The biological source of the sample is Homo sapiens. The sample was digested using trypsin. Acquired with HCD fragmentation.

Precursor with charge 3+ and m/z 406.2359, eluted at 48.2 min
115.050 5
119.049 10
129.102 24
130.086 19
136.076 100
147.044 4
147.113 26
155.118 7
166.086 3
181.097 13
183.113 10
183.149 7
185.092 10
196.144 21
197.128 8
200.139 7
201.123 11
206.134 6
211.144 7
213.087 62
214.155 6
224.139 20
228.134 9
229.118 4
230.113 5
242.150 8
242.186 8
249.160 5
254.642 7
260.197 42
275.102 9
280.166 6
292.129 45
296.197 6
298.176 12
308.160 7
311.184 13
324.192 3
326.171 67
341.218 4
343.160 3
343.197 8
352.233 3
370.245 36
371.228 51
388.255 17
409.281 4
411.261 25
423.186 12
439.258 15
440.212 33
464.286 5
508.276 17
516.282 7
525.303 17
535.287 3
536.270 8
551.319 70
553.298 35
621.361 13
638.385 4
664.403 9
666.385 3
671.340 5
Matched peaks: 147.11 [y1 +K], 260.20 [y2 +L], 388.26 [y3 +Q], 551.32 [y4 +Y], 664.40 [y5 +I], 211.14 [b2 +LP], 326.17 [b3 +D], 439.26 [b4 +I], 553.30 [b5 +N], 666.39 [b6 +I], 129.10 [y1-H2O], 130.09 [y1-NH3], 242.19 [y2-H2O], 370.25 [y3-H2O], 371.23 [y3-NH3], 324.19 [y5-NH3 2+], 308.16 [b3-H2O], 535.29 [b5-H2O], 536.27 [b5-NH3], 183.15 [a2], 298.18 [a3], 411.26 [a4], 525.30 [a5], 638.39 [a6], 185.09 [internal PD-CO], 200.14 [internal IN-CO], 201.12 [internal DI-CO], 213.09 [internal PD], 214.16 [internal QL-CO], 228.13 [internal IN], 229.12 [internal DI], 242.15 [internal QL], 292.13 [internal YQ], 341.22 [internal INI], 343.16 [internal DIN], 440.21 [internal PDIN], 136.08 [imm(Y)]
Candidate: LPDINIYQLK
Certainty: confident
Mods: none
Chemical formula: C57H93N13O16
Precursor mass error: -0.4 ppm
Bond coverage: 8 of 9
Protein: Histone-lysine N-methyltransferase SMYD3 (SMYD3, Q9H7B4)
Protein's organism: Homo sapiens
Observed mass: 1215.686 Da
Order not shown by the fragments: L1-P2